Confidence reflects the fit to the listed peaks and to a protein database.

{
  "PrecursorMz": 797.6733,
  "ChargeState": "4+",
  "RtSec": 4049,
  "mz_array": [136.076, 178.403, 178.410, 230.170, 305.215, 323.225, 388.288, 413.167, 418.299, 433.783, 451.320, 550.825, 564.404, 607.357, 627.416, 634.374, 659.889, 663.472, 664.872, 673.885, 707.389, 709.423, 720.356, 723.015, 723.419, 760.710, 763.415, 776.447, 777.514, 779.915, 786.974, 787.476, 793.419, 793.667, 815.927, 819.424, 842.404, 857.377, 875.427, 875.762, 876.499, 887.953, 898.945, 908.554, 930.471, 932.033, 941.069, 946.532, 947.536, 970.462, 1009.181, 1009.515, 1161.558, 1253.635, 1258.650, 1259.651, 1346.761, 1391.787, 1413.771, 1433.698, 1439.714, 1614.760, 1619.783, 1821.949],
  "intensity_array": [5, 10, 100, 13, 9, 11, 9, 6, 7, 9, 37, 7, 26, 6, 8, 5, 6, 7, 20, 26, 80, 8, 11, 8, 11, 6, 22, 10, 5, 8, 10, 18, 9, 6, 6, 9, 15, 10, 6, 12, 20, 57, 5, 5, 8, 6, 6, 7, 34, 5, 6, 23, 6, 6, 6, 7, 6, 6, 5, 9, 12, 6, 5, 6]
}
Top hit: (tmtpro)-EK(tmtpro)PSYDTETDPSEGLMNVLK(tmtpro), carrying a sodium ion in place of a proton (+21.982 Da) at an undetermined site
Assignment confidence: 90%
Protein match: Calcyclin-binding protein (CACYBP, Q9HB71) | Location: 177-196 | Species: Homo sapiens
Marked peaks:
  451.320 y1+
  564.404 y2+
  663.472 y3+
  777.514 y4+
  908.554 y5+
  1413.771 y10+
  707.389 y10++
  930.471 y14++
  1161.558 y18++
  433.783 b2++
  607.357 b5++
  664.872 b6++
  779.915 b8++
  887.953 b10++
  793.419 precursor-NH3++++
  136.076 Y immonium
  305.215 whole tag
  793.667 precursor-NH3++++ isotope

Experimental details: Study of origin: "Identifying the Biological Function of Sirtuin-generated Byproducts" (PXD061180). Organism(s): Homo sapiens. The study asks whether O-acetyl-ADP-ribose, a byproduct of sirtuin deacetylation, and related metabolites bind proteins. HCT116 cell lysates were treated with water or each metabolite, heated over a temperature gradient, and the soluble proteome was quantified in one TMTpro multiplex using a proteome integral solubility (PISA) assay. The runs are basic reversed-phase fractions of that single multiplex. Proteolysis: trypsin. The instrument in this experiment was Orbitrap Fusion Lumos; ions were fragmented by HCD.